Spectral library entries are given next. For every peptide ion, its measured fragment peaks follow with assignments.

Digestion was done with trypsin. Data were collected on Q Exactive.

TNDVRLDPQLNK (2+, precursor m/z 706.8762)
* 120.081 ... 67
* 129.066 ... 43
* 129.102 ... 999 y1-H2O
* 130.086 ... 186 y1-NH3
* 136.076 ... 136
* 141.103 ... 34
* 147.113 ... 250 y1
* 159.077 ... 69
* 166.062 ... 59
* 169.097 ... 58
* 172.072 ... 66
* 173.129 ... 45
* 175.119 ... 76
* 183.113 ... 47
* 185.092 ... 86
* 186.124 ... 40
* 187.072 ... 77
* 198.088 ... 34 b2-H2O
* 198.124 ... 48
* 199.071 ... 36 b2-NH3
* 199.107 ... 64
* 200.139 ... 52
* 201.123 ... 77
* 209.091 ... 87
* 212.103 ... 37
* 213.087 ... 205
* 215.139 ... 39
* 216.098 ... 106 b2
* 217.136 ... 73
* 218.150 ... 71
* 226.119 ... 383
* 226.155 ... 65
* 227.100 ... 86
* 228.135 ... 56
* 229.118 ... 45
* 240.134 ... 47
* 243.145 ... 36 y2-H2O
* 244.094 ... 57
* 244.130 ... 121 y2-NH3
* 244.166 ... 208
* 252.108 ... 42
* 258.109 ... 51
* 261.155 ... 257 y2
* 267.108 ... 40
* 273.135 ... 59
* 284.102 ... 73
* 301.129 ... 258
* 302.099 ... 38
* 326.172 ... 77 internal LDP
* 331.125 ... 81 b3
* 339.203 ... 94 internal PQL
* 345.214 ... 48
* 357.215 ... 40 y3-NH3
* 369.188 ... 39
* 374.241 ... 135 y3
* 384.657 ... 39
* 385.220 ... 36 internal RLD
* 409.206 ... 74
* 415.179 ... 47
* 425.164 ... 68
* 427.218 ... 82
* 441.677 ... 49
* 453.247 ... 34 internal PQLN
* 454.232 ... 47 internal LDPQ
* 458.232 ... 42
* 468.189 ... 50
* 481.690 ... 44
* 484.287 ... 323 y4-H2O
* 506.200 ... 39
* 540.714 ... 37
* 541.820 ... 51 y9++
* 563.221 ... 66
* 564.311 ... 42
* 582.326 ... 46 y5-NH3
* 586.298 ... 63 b5
* 599.352 ... 289 y5
* 631.250 ... 39
* 639.301 ... 50
* 670.316 ... 119
* 670.377 ... 106
* 671.301 ... 103
* 678.319 ... 34
* 699.377 ... 50 b6
* 709.396 ... 64
* 711.268 ... 35
* 742.420 ... 54
* 770.385 ... 40
* 794.494 ... 43
* 797.380 ... 86 b7-NH3
* 798.395 ... 36
* 814.405 ... 797 b7
* 825.315 ... 55
* 882.468 ... 80
* 911.461 ... 39 b8
* 1011.534 ... 71
* 1012.523 ... 36
* 1039.518 ... 183 b9
* 1124.604 ... 94 a10
* 1152.598 ... 47 b10
* 1267.642 ... 37
Estimated confidence: confident

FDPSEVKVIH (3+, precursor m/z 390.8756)
* 120.081 ... 921 imm F
* 129.102 ... 238
* 130.065 ... 24
* 130.086 ... 29
* 136.076 ... 21
* 146.096 ... 33
* 147.112 ... 52
* 149.023 ... 999
* 156.077 ... 401 y1
* 157.097 ... 78
* 167.034 ... 106
* 167.081 ... 55
* 172.076 ... 19
* 173.128 ... 56
* 175.119 ... 34
* 183.149 ... 26
* 185.092 ... 94
* 189.087 ... 27
* 190.086 ... 18
* 191.118 ... 58
* 196.144 ... 18
* 197.128 ... 26
* 197.165 ... 16
* 201.123 ... 43
* 211.144 ... 20
* 213.086 ... 17
* 217.099 ... 213
* 217.133 ... 51
* 218.585 ... 30
* 228.171 ... 56
* 235.107 ... 143 a2
* 245.128 ... 19
* 251.150 ... 26 y2-H2O
* 263.103 ... 44 b2
* 269.160 ... 102 y2
* 279.158 ... 21
* 294.182 ... 38
* 296.124 ... 58 internal PSE-H2O
* 314.133 ... 61 internal PSE
* 316.149 ... 29 internal SEV
* 324.229 ... 16
* 328.196 ... 32
* 341.256 ... 31 internal KVI
* 355.069 ... 42
* 368.229 ... 58 y3
* 369.248 ... 29
* 384.236 ... 19
* 385.208 ... 20
* 406.237 ... 29 y7++
* 413.203 ... 43 internal PSEV
* 438.270 ... 20
* 440.323 ... 16 internal VKVI
* 444.244 ... 22 internal SEVK
* 454.763 ... 36 y8++
* 456.281 ... 28 internal EVKV
* 496.326 ... 54 y4
* 525.303 ... 38
* 541.371 ... 26
* 543.314 ... 93
* 569.368 ... 15
* 594.372 ... 17
* 595.393 ... 37 y5
* 622.358 ... 30
* 640.368 ... 26 internal PSEVKV
* 656.397 ... 52
* 724.439 ... 18 y6
* 811.469 ... 60 y7
Estimated confidence: confident